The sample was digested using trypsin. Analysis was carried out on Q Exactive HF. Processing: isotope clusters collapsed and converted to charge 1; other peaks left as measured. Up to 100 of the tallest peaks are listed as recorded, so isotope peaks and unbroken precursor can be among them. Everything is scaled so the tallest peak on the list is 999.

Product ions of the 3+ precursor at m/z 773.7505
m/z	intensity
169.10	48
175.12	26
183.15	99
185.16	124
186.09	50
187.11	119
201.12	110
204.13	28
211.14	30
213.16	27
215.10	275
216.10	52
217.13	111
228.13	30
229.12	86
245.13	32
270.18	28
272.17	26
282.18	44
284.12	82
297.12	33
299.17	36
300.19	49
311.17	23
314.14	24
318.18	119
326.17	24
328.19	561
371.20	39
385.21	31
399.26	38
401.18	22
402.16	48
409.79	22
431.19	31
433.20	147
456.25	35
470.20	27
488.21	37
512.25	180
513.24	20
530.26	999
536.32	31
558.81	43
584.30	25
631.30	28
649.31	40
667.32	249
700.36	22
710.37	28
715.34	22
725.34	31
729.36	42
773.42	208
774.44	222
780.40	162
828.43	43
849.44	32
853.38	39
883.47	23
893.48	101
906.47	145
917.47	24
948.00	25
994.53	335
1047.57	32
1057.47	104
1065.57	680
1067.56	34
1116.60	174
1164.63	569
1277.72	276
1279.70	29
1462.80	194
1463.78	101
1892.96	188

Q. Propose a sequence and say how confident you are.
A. VDIVGASSQGQLVATIIHPN[Deamidated]GNK
Posterior probability: 0.98

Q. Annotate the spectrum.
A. 318.18 y3, 433.20 y4, 530.26 y5, 667.32 y6, 780.40 y7, 893.48 y8, 994.53 y9, 1065.57 y10, 1164.63 y11, 1277.72 y12, 1462.80 y14, 215.10 b2, 328.19 b3, 187.11 a2, 300.19 a3, 185.16 int(IV-CO), 186.09 int(QG), 201.12 int(DI-CO), 213.16 int(IV), 216.10 int(SQ), 228.13 int(VGA), 229.12 int(DI), 270.18 int(IVG), 299.17 int(GQL), 314.14 int(QGQ), 385.21 int(DIVG), 399.26 int(ATII), 401.18 int(SQGQ)